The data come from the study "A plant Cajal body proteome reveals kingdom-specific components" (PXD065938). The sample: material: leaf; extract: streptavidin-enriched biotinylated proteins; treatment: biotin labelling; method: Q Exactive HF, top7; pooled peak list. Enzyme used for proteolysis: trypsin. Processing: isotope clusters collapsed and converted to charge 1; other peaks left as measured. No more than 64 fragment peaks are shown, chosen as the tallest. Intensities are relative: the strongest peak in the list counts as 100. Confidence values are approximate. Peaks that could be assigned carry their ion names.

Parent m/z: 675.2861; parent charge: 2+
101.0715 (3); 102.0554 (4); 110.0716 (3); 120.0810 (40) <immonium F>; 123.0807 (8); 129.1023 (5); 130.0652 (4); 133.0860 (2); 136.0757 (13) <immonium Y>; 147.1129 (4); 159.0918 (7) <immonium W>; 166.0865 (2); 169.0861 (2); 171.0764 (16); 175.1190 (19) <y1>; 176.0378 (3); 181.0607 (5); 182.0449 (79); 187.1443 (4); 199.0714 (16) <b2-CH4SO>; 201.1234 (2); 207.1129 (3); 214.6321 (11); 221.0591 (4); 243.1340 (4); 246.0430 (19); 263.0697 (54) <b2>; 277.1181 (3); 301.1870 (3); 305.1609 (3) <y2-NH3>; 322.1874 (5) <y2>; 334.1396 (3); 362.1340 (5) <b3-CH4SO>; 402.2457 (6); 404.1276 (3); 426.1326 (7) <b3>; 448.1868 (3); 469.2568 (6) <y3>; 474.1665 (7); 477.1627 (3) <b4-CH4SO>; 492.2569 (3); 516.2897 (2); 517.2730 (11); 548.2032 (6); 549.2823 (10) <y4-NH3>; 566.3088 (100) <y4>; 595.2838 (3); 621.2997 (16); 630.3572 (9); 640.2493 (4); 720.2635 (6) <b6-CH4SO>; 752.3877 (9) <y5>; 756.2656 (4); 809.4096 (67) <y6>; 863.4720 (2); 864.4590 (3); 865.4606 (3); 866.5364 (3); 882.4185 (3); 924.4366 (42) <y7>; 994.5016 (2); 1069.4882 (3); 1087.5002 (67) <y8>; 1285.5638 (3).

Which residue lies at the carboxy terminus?
Arginine [R].

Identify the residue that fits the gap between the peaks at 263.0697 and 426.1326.
With a residue mass of 163.0633, tyrosine (Y) matches the gap of 163.0629.

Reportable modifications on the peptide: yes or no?
Yes, as follows: oxidation on M2 and deamidation on N4.

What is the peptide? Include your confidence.
DM(+15.99)YN(+0.98)GWPFFR (high)

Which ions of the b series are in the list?
b2 and b3.

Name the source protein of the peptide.
Phosphoenolpyruvate carboxylase (LOC104242254, A0A1U7Y8K8, Nicotiana sylvestris), residues 807 to 816; number of other genes with the same peptide: 1.